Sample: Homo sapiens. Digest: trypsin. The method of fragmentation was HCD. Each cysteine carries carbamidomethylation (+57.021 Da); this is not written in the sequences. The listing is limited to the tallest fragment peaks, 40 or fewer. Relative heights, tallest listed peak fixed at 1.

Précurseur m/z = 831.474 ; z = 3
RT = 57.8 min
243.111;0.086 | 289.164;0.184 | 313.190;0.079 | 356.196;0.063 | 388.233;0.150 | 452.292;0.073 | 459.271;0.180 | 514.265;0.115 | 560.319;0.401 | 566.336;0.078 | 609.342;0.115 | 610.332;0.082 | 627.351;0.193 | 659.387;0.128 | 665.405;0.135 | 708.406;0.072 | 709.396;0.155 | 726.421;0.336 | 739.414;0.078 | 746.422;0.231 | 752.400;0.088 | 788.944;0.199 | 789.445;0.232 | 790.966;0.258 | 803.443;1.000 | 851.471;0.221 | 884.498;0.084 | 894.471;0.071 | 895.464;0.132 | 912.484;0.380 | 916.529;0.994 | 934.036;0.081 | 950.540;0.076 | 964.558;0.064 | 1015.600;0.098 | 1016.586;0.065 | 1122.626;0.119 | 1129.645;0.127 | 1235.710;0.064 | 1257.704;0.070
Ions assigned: 289.164 [y2 +NR], 388.233 [y3 +V], 459.271 [y4 +A], 560.319 [y5 +T], 659.387 [y6 +V], 746.422 [y7 +S], 803.443 [y8 +G], 916.529 [y9 +L], 1015.600 [y10 +V], 1129.645 [y11 +N], 1257.704 [y12 +Q], 790.966 [y15++ +PIL], 313.190 [b3 +AIQ], 514.265 [b5 +NS], 627.351 [b6 +L], 726.421 [b7 +V], 912.484 [b9 +GE], 1122.626 [b11 +PI], 1235.710 [b12 +L], 609.342 [b6-H2O], 708.406 [b7-H2O], 709.396 [b7-NH3], 894.471 [b9-H2O], 895.464 [b9-NH3], 243.111 [int QN], 356.196 [int IQN], 452.292 [int PILQ], 566.336 [int PILQN], 665.405 [int PILQNV]
Match: AIQNSLVGEPILQNVLGSVTAVNR (99%)
Formula: C108H186N32O35 | Monoisotopic mass: 2491.3758 Da | Share of listed intensity explained: 83% | Bond coverage: 17 of 23 | Source protein: BPI fold-containing family B member 3 (BPIFB3, P59826) | Protein positions: 38-61 | Species: Homo sapiens | Order not fixed by the main ion series: A1-Q3, N4-S5, G8-E9, P10-I11, N23-R24